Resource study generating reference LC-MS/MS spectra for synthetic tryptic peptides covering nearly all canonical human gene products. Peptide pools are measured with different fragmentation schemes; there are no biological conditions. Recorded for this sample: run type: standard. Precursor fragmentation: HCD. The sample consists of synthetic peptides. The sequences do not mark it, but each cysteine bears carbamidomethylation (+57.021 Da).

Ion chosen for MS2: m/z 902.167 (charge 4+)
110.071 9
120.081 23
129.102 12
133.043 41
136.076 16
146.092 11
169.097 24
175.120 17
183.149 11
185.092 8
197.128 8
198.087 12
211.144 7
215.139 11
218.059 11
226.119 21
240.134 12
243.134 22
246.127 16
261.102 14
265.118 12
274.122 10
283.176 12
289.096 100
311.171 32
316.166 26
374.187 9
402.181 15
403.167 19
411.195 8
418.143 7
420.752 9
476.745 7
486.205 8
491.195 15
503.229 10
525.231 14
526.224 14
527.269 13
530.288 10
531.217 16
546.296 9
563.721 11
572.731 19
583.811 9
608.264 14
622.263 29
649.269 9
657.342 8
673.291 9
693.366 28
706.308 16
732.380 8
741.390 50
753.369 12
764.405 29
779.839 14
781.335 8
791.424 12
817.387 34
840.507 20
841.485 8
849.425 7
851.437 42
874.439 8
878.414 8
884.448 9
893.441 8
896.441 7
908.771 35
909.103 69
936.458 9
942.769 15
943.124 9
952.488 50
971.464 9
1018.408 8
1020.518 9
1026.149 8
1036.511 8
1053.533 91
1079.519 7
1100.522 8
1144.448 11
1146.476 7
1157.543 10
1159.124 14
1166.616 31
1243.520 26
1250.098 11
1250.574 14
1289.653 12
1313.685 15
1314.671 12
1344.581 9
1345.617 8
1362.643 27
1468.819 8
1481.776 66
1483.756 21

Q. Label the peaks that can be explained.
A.
ion	m/z
y1 +R	175.120
y4 +NKE	546.296
y5 +F	693.366
y6 +A	764.405
y7 +S	851.437
y8 +T	952.488
y8^2	476.745
y9 +T	1053.533
y9^2	527.269
y10 +I	1166.616
y10^2	583.811
y11 +F	1313.685
y11^2	657.342
y13 +PA	1481.776
y13^2	741.390
y20^2	1157.543
y22^2 +GQ	1250.098
y24^2 +PQ	1362.643
y24^3	908.771
y26^3 +ST	971.464
b3 +AGC	289.096
b4 +L	402.181
b5 +E	531.217
y9-NH3	1036.511
y13-H2O^2	732.380
a3	261.102
a4	374.187
a5	503.229
int PA	169.097
int VP	197.128
int IT	215.139
int GC	218.059
int PQ	226.119
int LE	243.134
int CL-CO	246.127
int TY	265.118
int CL	274.122
int PAF	316.166
int CLE	403.167
int PQGQ	411.195
int PQGQD	526.224
Imm-H	110.071
Imm-F	120.081
Imm-C(cam)	133.043
Imm-Y	136.076
y24^3 isotope	909.103

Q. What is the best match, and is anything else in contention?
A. AGCLEYSTPQGQDCGHTYVPAFITTSAFNKER
Estimated probability: 0.99